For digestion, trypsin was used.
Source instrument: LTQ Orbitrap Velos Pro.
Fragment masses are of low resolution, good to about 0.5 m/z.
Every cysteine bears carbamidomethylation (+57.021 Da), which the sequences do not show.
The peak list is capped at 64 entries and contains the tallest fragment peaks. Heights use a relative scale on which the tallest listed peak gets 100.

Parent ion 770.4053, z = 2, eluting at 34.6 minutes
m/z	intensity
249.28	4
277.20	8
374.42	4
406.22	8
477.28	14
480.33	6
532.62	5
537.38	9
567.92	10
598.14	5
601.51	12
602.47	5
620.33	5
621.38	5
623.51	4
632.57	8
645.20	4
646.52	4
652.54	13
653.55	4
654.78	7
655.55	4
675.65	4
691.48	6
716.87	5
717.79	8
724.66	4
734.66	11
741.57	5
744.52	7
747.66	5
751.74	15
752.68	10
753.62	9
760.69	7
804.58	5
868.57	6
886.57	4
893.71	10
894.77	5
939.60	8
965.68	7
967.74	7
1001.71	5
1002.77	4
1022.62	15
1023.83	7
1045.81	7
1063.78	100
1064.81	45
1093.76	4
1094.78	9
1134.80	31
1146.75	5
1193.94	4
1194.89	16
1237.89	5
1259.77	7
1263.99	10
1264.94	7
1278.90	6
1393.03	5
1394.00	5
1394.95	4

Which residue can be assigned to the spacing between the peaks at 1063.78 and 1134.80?
Observed difference: 71.02. Matching residue: alanine (A). Residue mass: 71.04.

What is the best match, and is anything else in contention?
LYEAPTTYGQIGVK, 99%

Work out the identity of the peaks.
1063.78 = y10; 1064.81 = y10 isotope; 1134.80 = y11; 477.28 = b4; 601.51 = y6; 567.92 = y11²⁺; 1263.99 = y12; 406.22 = b3; 939.60 = b8; 632.57 = y12²⁺; 277.20 = b2; 1045.81 = y10-H2O; 1264.94 = y12 isotope; 1394.00 = b13; 532.62 = y10²⁺; 1237.89 = b11; 602.47 = y6 isotope; 747.66 = y7-NH3; 1394.95 = b13 isotope; 675.65 = b6; 249.28 = a2

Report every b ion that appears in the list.
b2, b3, b4, b6, b8, b11 and b13.

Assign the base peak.
The signal at m/z 1063.78 is annotated y10: the last 10 residues (PTTYGQIGVK), charge 1+.

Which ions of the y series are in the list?
y6, y10, y11 and y12.

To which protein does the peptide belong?
Small ribosomal subunit protein uS3 (rpsC, Q6MSN1, Mycoplasma mycoides), residues 189 to 202.